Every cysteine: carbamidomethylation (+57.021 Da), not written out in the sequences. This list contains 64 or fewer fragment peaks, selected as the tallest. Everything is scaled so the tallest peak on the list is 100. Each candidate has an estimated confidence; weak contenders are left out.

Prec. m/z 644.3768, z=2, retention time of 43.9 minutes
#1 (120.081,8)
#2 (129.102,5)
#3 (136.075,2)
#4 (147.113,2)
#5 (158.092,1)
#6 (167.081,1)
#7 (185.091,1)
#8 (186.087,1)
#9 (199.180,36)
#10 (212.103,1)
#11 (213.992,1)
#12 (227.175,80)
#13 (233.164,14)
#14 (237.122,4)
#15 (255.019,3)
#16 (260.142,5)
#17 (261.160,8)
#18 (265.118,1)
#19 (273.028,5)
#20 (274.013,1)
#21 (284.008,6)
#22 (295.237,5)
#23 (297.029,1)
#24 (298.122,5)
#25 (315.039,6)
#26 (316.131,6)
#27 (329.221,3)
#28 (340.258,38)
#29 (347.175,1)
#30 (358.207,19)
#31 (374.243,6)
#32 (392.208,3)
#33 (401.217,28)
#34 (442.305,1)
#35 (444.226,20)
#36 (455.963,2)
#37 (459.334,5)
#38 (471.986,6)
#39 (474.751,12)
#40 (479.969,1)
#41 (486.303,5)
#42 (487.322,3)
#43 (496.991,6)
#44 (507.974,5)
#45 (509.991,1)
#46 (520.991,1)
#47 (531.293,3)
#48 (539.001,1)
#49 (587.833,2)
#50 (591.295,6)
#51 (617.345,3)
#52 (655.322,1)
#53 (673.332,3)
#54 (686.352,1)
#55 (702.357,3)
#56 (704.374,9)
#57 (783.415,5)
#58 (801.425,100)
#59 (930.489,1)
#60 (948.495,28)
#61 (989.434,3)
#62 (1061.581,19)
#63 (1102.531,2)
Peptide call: LLLFPSMKPNK, 99%
Formula: C61H102N14O14S
Theoretical neutral mass: 1286.7421 Da
Mass error: -2.3 ppm
Bonds covered: 9 of 10
Stretches of unproven order: P9-N10
Marked peaks:
#1 (120.081,8) (Imm-F)
#2 (129.102,5) (y1-H2O)
#3 (136.075,2) (?)
#4 (147.113,2) (y1)
#5 (158.092,1) (?)
#6 (167.081,1) (internal-PS-H2O)
#7 (185.091,1) (internal-PS)
#8 (186.087,1) (?)
#9 (199.180,36) (a2)
#10 (212.103,1) (internal-PN)
#11 (213.992,1) (?)
#12 (227.175,80) (b2)
#13 (233.164,14) (internal-LF-CO)
#14 (237.122,4) (?)
#15 (255.019,3) (?)
#16 (260.142,5) (internal-MK)
#17 (261.160,8) (internal-LF)
#18 (265.118,1) (?)
#19 (273.028,5) (?)
#20 (274.013,1) (?)
#21 (284.008,6) (?)
#22 (295.237,5) (?)
#23 (297.029,1) (?)
#24 (298.122,5) (internal-PSM-H2O)
#25 (315.039,6) (?)
#26 (316.131,6) (internal-PSM)
#27 (329.221,3) (?)
#28 (340.258,38) (b3)
#29 (347.175,1) (internal-SMK)
#30 (358.207,19) (y3)
#31 (374.243,6) (internal-LLF)
#32 (392.208,3) (y7-H2O++)
#33 (401.217,28) (y7++)
#34 (442.305,1) (?)
#35 (444.226,20) (internal-PSMK)
#36 (455.963,2) (?)
#37 (459.334,5) (a4)
#38 (471.986,6) (?)
#39 (474.751,12) (y8++)
#40 (479.969,1) (?)
#41 (486.303,5) (y4)
#42 (487.322,3) (b4)
#43 (496.991,6) (?)
#44 (507.974,5) (?)
#45 (509.991,1) (?)
#46 (520.991,1) (?)
#47 (531.293,3) (y9++)
#48 (539.001,1) (?)
#49 (587.833,2) (y10++)
#50 (591.295,6) (?)
#51 (617.345,3) (y5)
#52 (655.322,1) (internal-PSMKPN)
#53 (673.332,3) (?)
#54 (686.352,1) (?)
#55 (702.357,3) (?)
#56 (704.374,9) (y6)
#57 (783.415,5) (y7-H2O)
#58 (801.425,100) (y7)
#59 (930.489,1) (y8-H2O)
#60 (948.495,28) (y8)
#61 (989.434,3) (?)
#62 (1061.581,19) (y9)
#63 (1102.531,2) (?)

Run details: Sample from Homo sapiens. enzyme=trypsin. Fragmented by HCD.